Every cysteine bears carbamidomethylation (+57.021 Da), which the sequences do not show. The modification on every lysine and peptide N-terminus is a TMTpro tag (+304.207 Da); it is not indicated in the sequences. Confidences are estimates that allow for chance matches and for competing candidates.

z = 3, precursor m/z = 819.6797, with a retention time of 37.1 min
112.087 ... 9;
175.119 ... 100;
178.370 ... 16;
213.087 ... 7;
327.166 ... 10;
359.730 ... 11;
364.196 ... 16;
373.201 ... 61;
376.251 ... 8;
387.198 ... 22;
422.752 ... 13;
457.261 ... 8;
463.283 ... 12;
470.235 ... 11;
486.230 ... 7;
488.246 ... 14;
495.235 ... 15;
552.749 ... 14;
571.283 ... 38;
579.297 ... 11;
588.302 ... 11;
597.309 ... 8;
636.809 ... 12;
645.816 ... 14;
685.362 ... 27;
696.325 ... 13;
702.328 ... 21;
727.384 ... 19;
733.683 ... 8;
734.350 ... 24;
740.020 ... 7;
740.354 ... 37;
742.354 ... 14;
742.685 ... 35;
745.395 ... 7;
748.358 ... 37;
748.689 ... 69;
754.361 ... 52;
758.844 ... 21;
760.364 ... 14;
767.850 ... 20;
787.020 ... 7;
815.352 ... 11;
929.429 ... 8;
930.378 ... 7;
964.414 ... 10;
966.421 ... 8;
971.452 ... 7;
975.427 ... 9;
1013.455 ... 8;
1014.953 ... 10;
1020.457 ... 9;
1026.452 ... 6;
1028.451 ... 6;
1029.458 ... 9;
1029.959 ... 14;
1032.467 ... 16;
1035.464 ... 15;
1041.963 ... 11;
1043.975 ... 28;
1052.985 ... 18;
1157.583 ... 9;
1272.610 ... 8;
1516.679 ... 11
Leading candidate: ASVRGS[Phospho]SEDDEDT[Phospho]RTPDR 0.60; else ASVRGS[Phospho]SEDDEDTRT[Phospho]PDR 0.25; else ASVRGSS[Phospho]EDDEDT[Phospho]RTPDR 0.05
The fragments leave the site open.
Protein's organism: Mus musculus
Fragment ions for the leading candidate: y1 = 175.119; y3 = 387.198; b12-H3PO4++ = 767.850; y6-H3PO4 = 727.384; y6-H3PO4++ = 364.196; b16-H3PO4++ = 1035.464; y4 = 488.246; b10-H3PO4++ = 645.816; b6-H3PO4++ = 422.752; b2 = 463.283; b9-H3PO4++ = 588.302; b4++ = 359.730; y4-H2O = 470.235; imm. R-NH3 = 112.087; b1 = 376.251; y8-H3PO4 = 971.452; y8-H3PO4++ = 486.230; p-H3PO4+++ = 787.020

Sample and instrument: Organism: Mus musculus. Experimental condition: material: pancreas tissue; extract: phosphopeptide enrichment (Fe-NTA). Peptides were generated by digestion with trypsin. Precursors were fragmented using HCD; instrument: Orbitrap Fusion Lumos.